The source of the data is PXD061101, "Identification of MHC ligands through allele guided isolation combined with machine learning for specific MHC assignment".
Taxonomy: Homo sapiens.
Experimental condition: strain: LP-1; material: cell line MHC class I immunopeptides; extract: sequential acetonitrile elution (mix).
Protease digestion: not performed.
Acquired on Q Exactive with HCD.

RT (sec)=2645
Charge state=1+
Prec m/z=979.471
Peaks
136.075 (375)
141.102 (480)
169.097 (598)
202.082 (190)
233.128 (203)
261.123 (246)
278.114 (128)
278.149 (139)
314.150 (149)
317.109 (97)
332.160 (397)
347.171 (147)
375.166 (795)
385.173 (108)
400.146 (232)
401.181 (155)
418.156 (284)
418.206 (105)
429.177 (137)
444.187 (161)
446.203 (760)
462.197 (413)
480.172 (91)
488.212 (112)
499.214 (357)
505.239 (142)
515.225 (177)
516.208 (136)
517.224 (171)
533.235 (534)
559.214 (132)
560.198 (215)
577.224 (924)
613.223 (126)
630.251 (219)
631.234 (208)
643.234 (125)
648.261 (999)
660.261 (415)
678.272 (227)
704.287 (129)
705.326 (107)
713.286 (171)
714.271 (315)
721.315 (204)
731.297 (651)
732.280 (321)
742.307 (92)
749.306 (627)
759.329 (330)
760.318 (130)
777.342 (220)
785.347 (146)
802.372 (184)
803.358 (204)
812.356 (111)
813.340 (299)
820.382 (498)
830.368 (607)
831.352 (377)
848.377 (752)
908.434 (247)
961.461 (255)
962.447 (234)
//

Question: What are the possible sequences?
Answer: APYNSDTVL
Confidence in the match: 0.99

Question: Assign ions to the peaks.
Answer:
y8 908.434
b2 169.097
b3 332.160
b4 446.203
b5 533.235
b6 648.261
b7 749.306
b8 848.377
b4-NH3 429.177
b5-H2O 515.225
b5-NH3 516.208
b6-H2O 630.251
b6-NH3 631.234
b7-H2O 731.297
b7-NH3 732.280
b8-H2O 830.368
b8-NH3 831.352
a2 141.102
a4 418.206
a5 505.239
a7 721.315
a8 820.382
p-H2O 961.461
p-NH3 962.447
int(NS) 202.082
int(PY-CO) 233.128
int(PY) 261.123
int(YN) 278.114
int(NSD) 317.109
int(PYN) 375.166
int(NSDT) 418.156
int(PYNS) 462.197
int(YNSD) 480.172
int(PYNSD) 577.224
int(PYNSDT) 678.272
imm. Y 136.075

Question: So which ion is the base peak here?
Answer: Assignment for m/z 648.261: b6, i.e. the first 6 residues (APYNSD), charge 1+.

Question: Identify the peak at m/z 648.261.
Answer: The m/z 648.261 peak is b6, meaning the first 6 residues (APYNSD), charge 1+.

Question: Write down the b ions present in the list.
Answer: b2, b3, b4, b5, b6, b7 and b8.